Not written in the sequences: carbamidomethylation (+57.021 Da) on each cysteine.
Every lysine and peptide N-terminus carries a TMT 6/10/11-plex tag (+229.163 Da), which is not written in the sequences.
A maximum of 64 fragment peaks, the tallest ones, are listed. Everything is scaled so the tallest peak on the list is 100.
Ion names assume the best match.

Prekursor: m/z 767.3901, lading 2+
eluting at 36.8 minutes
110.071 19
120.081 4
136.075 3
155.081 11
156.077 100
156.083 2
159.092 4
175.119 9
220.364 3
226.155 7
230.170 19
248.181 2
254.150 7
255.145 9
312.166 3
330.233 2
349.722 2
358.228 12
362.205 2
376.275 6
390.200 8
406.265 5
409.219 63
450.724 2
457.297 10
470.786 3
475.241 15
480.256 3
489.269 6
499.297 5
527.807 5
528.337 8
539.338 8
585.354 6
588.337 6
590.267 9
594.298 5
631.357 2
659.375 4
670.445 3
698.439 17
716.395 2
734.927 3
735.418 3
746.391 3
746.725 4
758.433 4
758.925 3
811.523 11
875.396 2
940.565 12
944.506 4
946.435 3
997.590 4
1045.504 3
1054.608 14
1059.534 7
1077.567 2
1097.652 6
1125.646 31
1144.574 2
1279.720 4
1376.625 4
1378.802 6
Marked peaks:
cleaved tag 230.170
y3+ 475.241
y1+ 175.119
y4+ 590.267
b1+ 390.200
b8+ 1059.534
b2+ 489.269
b3+ 588.337
immonium W 159.092
b4+ 659.375
b7+ 944.506
y9+ 1045.504
y8+ 946.435
y10+ 1144.574
a1+ 362.205
y7+ 875.396
b5+ 716.395
Top hit: CVVAGLDDWNR (confidence 99%)
Modifications: only the fixed ones
Chemical formula: C63[13C]4H105N18[15N]O20S
Error: +3.1 ppm
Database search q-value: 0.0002
Observed mass: 1532.766 Da

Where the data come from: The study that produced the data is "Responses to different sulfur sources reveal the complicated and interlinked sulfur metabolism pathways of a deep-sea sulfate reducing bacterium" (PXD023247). Sampled organism(s): Oceanidesulfovibrio marinus. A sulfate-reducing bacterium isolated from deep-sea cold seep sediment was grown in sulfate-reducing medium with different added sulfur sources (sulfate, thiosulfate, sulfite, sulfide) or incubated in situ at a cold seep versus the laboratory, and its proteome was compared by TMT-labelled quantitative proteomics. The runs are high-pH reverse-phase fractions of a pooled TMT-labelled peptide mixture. Sample conditions: run type: fraction series; strain: CS1; material: cells. The proteins were cleaved with trypsin. The mass spectrometer used was Q Exactive Plus, with HCD as the fragmentation method.